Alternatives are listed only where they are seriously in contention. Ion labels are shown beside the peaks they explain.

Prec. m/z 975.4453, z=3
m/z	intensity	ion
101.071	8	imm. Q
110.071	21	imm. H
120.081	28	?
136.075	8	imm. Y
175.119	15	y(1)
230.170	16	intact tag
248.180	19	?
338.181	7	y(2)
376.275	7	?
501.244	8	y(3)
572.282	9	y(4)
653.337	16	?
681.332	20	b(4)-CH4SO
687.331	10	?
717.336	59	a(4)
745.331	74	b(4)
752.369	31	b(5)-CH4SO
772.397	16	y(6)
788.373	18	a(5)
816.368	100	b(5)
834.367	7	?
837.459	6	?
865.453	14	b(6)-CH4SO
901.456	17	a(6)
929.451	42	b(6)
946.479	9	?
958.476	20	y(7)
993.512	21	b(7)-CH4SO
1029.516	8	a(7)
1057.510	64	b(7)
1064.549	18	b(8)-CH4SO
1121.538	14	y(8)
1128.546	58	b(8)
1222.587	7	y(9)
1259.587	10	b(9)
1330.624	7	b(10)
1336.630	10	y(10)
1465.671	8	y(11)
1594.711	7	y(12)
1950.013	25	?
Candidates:
  (tmt)-AM(ox)C(cam)HAIQAMAEENTYWSLAYYR | probable
Modifications: a TMT 6/10/11-plex tag on the N-terminus, oxidation on M2 and carbamidomethylation on C3
Elemental formula: C126[13C]4H191N32[15N]O38S3
Precursor error: -5.3 ppm
Backbone bonds with an ion: 17 of 21
Organism: Nematostella vectensis
Observed mass: 2923.314 Da
Order not fixed by the main ion series: A1-H4, S17-L18

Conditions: Taxon: Nematostella vectensis. Sample details: material: decellularized mesoglea (extracellular matrix). Protease used: trypsin. Note that the instrument was Q Exactive.